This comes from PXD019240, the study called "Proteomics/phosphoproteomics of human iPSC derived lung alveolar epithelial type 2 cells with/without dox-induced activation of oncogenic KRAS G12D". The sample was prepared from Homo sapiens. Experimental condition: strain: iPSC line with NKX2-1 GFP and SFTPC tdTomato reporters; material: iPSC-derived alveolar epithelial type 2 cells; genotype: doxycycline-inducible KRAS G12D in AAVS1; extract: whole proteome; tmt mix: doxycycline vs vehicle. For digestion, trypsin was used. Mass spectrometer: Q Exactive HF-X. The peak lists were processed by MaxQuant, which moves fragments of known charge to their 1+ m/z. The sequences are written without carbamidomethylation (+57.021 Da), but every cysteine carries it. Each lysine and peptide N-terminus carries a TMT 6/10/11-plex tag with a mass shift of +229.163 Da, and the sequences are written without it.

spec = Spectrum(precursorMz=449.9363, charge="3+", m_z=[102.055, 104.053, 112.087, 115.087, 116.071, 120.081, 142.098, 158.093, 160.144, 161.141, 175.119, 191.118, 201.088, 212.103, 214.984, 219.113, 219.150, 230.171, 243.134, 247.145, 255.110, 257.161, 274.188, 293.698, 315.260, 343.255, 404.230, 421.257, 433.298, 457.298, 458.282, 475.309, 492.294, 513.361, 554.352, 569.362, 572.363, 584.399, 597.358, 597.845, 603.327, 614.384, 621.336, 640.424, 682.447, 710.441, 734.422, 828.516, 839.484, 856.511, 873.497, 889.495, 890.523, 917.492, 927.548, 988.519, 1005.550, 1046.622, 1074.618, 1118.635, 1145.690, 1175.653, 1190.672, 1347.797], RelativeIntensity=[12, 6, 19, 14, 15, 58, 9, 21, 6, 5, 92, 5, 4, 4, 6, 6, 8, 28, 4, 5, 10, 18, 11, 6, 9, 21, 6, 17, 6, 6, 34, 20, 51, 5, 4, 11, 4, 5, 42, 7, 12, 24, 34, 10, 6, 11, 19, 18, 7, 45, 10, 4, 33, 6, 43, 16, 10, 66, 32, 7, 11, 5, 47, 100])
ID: IDRLEAFVR
Confidence: 99%
Theoretical neutral mass: 1346.7873 Da
Precursor mass error: -0.2 ppm
Intensity explained: 79%
Bonds covered: 8 of 8
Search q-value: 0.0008
Assignments: 102.055 is immonium E | 112.087 is immonium R-NH3 | 120.081 is immonium F | 158.093 is y1-NH3+ | 175.119 is y1+ | 191.118 is int(AF-CO) | 201.088 is int(EA) | 219.113 is int(AF) | 219.150 is int(FV-CO) | 230.171 is tag ion | 243.134 is int(LE) | 247.145 is int(FV) | 257.161 is y2-NH3+ | 274.188 is y2+ | 315.260 is a1+ | 343.255 is b1+ | 404.230 is y3-NH3+ | 421.257 is y3+ | 458.282 is b2+ | 492.294 is y4+ | 597.358 is b3-NH3+ | 603.327 is y5-H2O+ | 614.384 is b3+ | 621.336 is y5+ | 710.441 is b4-NH3+ | 734.422 is y6+ | 828.516 is a5+ | 839.484 is b5-NH3+ | 856.511 is b5+ | 873.497 is y7-NH3+ | 890.523 is y7+ | 927.548 is b6+ | 988.519 is y8-NH3+ | 1005.550 is y8+ | 1046.622 is a7+ | 1074.618 is b7+ | 1347.797 is parent+